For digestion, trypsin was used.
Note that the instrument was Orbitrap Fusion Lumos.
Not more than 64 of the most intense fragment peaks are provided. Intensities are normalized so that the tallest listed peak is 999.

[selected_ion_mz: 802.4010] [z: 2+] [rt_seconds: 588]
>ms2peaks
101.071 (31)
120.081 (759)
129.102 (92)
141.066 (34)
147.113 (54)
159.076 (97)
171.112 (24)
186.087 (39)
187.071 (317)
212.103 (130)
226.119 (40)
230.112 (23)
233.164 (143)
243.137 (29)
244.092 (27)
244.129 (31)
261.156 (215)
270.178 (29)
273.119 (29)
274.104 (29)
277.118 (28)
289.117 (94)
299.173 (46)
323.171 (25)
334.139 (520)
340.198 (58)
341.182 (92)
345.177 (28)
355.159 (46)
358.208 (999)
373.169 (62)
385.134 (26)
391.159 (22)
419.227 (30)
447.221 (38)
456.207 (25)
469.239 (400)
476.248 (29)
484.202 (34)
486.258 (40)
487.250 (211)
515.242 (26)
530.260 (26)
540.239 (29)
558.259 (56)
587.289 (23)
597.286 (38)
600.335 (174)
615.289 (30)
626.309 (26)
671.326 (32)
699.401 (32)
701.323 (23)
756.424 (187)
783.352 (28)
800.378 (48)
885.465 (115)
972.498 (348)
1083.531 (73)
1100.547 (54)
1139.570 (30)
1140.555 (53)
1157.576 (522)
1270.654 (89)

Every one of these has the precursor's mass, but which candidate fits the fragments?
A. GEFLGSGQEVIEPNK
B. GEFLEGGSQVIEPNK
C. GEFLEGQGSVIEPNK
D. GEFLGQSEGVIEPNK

Chosen: D (GEFLGQSEGVIEPNK). b and y ions with a match: 12 for A, 12 for B, 12 for C and 15 for D.

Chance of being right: 0.99
Peak annotations: 101.071 = imm. Q; 120.081 = imm. F; 129.102 = y1-H2O; 147.113 = y1; 159.076 = a2; 171.112 = int(LG); 186.087 = int(GQ); 187.071 = b2; 212.103 = int(PN); 244.129 = y2-NH3; 261.156 = y2; 273.119 = int(GQS); 274.104 = int(SEG); 277.118 = int(EF); 299.173 = int(LGQ); 334.139 = b3; 340.198 = y3-H2O; 341.182 = y3-NH3; 358.208 = y3; 373.169 = int(SEGV); 419.227 = a4; 447.221 = b4; 469.239 = y4-H2O; 487.250 = y4; 600.335 = y5; 699.401 = y6; 701.323 = b7-H2O; 756.424 = y7; 885.465 = y8; 972.498 = y9; 1083.531 = y10-NH3; 1100.547 = y10; 1139.570 = y11-H2O; 1140.555 = y11-NH3; 1157.576 = y11; 1270.654 = y12